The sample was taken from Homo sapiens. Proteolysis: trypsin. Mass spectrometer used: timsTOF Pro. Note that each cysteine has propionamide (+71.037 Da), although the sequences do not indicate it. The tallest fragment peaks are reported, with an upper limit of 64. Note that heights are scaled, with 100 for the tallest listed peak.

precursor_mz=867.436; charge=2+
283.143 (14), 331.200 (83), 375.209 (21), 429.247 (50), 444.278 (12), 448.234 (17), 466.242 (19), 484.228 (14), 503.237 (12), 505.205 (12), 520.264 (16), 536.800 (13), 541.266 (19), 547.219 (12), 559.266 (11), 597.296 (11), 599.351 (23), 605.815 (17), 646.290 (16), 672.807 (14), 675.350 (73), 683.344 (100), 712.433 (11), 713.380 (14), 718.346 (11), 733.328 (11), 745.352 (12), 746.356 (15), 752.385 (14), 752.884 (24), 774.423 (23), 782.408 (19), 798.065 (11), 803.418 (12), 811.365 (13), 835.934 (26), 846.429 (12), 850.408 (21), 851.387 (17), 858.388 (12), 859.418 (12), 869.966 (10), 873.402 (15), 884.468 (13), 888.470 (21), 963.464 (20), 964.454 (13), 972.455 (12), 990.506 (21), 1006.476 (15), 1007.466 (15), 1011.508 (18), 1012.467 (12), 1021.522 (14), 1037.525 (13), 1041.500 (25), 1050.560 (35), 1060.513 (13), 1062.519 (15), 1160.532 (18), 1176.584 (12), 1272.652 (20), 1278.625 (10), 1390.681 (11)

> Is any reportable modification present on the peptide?
No, there is none to report.

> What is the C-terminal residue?
Residue: lysine (K).

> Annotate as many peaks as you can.
331.200 y3 | 444.278 y4 | 675.350 y6 | 774.423 y7 | 888.470 y8 | 1390.681 y13 | 752.385 y14^2+ | 559.266 b6 | 733.328 b7 | 541.266 b6-18 | 1041.500 b10-18 | 752.884 y14^2+ isotope

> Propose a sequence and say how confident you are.
ETLGGTCLNVGCIPSK - 0.99

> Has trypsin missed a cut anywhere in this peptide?
None.

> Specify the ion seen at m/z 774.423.
At m/z 774.423: y7, corresponding to the last 7 residues (VGCIPSK), charge 1+.